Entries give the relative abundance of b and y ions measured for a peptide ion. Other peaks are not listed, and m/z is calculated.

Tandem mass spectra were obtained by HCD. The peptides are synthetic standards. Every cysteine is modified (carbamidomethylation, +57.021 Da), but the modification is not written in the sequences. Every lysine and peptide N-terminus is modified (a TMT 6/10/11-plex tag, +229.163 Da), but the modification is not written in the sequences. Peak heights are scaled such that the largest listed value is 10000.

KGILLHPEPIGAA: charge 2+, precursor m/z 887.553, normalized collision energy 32
218.114(300) (y3)
331.198(300) (y4)
428.250(6699) (y5)
557.293(200) (y6)
560.884(10000) (b6++)
587.428(1400) (b1)
609.410(1000) (b7++)
644.450(700) (b2)
654.346(2700) (y7)
673.932(9199) (b8++)
722.458(1200) (b9++)
757.534(1801) (b3)
779.000(1899) (b10++)
791.405(600) (y8)
807.511(1400) (b11++)
843.029(1500) (b12++)
870.618(3601) (b4)
983.702(5098) (b5)
1017.573(100) (y10)
1120.761(5200) (b6)
1346.856(900) (b8)

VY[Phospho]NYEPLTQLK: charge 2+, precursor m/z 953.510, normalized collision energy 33
329.239(5200) (b1)
376.276(8599) (y1)
464.805(200) (y6++)
489.360(3999) (y2)
572.268(1801) (b2)
617.418(2800) (y3)
686.311(2300) (b3)
718.466(3000) (y4)
831.550(400) (y5)
849.375(2500) (b4)
928.603(10000) (y6)
978.417(8599) (b5)
1057.646(1500) (y7)
1075.470(300) (b6)
1188.554(1000) (b7)
1220.709(700) (y8)
1289.602(100) (b8)
1334.752(600) (y9)
1417.660(400) (b9)
1530.744(900) (b10)
1577.781(900) (y10)

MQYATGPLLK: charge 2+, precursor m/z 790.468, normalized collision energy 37
361.211(7202) (b1)
376.276(8301) (y1)
489.269(10000) (b2)
489.360(3899) (y2)
602.444(500) (y3)
652.333(6299) (b3)
699.497(3799) (y4)
723.370(5098) (b4)
756.518(4500) (y5)
824.417(3701) (b5)
857.566(3401) (y6)
881.439(4099) (b6)
928.603(2600) (y7)
978.492(400) (b7)
1091.576(2200) (b8)
1204.660(1000) (b9)
1219.725(600) (y9)

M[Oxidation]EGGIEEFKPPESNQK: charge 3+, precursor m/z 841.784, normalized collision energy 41
376.276(3201) (y1)
377.206(500) (b1)
466.256(800) (y6++)
504.334(1600) (y2)
506.248(300) (b2)
514.782(1801) (y7++)
563.270(100) (b3)
618.377(1500) (y3)
620.291(300) (b4)
693.411(700) (y8++)
705.409(3401) (y4)
733.375(200) (b5)
748.397(300) (b9++)
766.945(400) (y9++)
831.467(300) (y10++)
834.452(1000) (y5)
862.418(200) (b6)
895.988(200) (y11++)
931.505(3999) (y6)
991.460(300) (b7)
1009.552(300) (y14++)
1028.557(10000) (y7)
1074.538(1801) (b15++)
1138.529(100) (b8)
1385.815(200) (y8)

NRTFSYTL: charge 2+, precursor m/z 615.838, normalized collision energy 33
132.102(1500) (y1)
233.150(5898) (y2)
344.213(400) (b1)
374.719(1000) (b4++)
396.213(400) (y3)
418.235(2500) (b5++)
499.766(5200) (b6++)
550.290(10000) (b7++)
748.430(300) (b4)
835.462(1100) (b5)
887.462(300) (y7)
998.526(1500) (b6)
1099.573(400) (b7)